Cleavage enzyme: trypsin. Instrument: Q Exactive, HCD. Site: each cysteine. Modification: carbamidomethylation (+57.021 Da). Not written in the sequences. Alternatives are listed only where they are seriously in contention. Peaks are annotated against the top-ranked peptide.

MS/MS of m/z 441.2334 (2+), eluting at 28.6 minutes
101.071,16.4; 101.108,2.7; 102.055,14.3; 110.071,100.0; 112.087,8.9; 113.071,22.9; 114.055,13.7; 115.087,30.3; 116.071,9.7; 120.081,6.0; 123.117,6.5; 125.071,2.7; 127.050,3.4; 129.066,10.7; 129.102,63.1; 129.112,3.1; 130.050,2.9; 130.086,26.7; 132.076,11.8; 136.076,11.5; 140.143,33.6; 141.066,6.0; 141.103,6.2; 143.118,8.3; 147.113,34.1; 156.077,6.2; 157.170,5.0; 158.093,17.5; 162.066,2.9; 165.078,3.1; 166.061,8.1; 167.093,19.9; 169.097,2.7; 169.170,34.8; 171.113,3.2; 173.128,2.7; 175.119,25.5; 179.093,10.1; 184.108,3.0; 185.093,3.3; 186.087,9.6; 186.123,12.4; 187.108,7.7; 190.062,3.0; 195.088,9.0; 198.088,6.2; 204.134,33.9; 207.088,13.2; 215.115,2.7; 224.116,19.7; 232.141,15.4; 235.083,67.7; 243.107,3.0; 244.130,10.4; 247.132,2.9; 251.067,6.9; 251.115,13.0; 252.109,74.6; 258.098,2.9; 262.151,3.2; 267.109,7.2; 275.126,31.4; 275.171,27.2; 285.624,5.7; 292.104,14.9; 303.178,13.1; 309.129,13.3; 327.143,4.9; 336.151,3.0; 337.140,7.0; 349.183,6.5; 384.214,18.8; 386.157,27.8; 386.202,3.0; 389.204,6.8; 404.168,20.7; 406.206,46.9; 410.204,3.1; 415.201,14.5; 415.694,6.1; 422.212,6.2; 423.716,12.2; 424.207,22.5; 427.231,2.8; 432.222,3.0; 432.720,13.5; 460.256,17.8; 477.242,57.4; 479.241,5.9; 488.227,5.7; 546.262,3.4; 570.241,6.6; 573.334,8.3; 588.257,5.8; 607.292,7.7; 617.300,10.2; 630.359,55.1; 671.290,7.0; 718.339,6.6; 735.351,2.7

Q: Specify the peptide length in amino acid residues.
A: 9 residues long.

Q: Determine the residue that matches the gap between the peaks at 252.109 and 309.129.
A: The peaks are 57.020 apart, matching glycine (G) with residue mass 57.021.

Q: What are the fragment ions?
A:
| m/z | ion |
|---|---|
| 147.113 | y1 +K |
| 204.134 | y2 +G |
| 275.171 | y3 +A |
| 460.256 | y5 +GQ |
| 573.334 | y6 +I |
| 630.359 | y7 +G |
| 384.214 | y8²⁺ +H |
| 252.109 | b2 +NH |
| 309.129 | b3 +G |
| 422.212 | b4 +I |
| 479.241 | b5 +G |
| 607.292 | b6 +Q |
| 735.351 | b8 +AG |
| 129.102 | y1-H2O |
| 130.086 | y1-NH3 |
| 186.123 | y2-H2O |
| 187.108 | y2-NH3 |
| 386.202 | y4-NH3 |
| 235.083 | b2-NH3 |
| 292.104 | b3-NH3 |
| 718.339 | b8-NH3 |
| 224.116 | a2 |
| 432.222 | p-H2O²⁺ |
| 432.720 | p-NH3²⁺ |
| 101.071 | immonium Q |
| 101.108 | immonium K |
| 110.071 | immonium H |

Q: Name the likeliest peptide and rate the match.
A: NHGIGQAGK (prob. 99%)